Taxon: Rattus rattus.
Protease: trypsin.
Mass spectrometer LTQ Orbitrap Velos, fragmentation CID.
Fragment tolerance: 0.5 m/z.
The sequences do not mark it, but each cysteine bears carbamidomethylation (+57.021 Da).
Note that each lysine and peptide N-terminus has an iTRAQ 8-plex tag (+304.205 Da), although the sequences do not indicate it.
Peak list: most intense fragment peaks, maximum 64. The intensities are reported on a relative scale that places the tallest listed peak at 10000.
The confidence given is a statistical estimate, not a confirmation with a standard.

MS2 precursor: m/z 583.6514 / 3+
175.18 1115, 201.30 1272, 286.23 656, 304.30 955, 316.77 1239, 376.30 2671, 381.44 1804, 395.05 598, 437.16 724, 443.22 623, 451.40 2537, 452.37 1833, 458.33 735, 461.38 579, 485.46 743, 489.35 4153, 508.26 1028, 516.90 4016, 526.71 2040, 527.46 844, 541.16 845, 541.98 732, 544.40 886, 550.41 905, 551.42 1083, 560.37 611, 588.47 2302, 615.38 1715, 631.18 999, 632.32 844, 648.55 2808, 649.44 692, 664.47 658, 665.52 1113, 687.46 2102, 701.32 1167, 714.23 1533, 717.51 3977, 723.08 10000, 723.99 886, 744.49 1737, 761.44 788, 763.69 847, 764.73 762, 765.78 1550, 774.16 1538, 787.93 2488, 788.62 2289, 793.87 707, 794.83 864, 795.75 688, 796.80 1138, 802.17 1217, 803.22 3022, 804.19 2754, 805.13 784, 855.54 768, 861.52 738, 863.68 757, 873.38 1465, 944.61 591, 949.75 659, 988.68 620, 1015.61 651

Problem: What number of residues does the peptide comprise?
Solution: The peptide has 13 residues.

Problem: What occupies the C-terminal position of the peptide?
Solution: Arginine, R.

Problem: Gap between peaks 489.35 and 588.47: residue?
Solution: Observed 99.12, residue mass 99.07, matched to valine (V).

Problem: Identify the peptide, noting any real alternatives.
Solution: ALVEAAEEATRER, 0.99

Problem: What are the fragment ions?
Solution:
* 175.18 = y1
* 286.23 = y2-H2O
* 304.30 = y2
* 316.77 = y5++
* 376.30 = b1
* 381.44 = y6++
* 443.22 = y3-NH3
* 461.38 = a2
* 489.35 = b2
* 516.90 = y9++
* 550.41 = b8-H2O++
* 560.37 = a3
* 588.47 = b3
* 615.38 = y5-NH3
* 631.18 = y11++
* 687.46 = y12++
* 717.51 = b4
* 761.44 = y6
* 787.93 = b12++
* 788.62 = b5
* 988.68 = b7
* 1015.61 = y9-NH3

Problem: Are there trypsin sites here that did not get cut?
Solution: missed=1; after R11.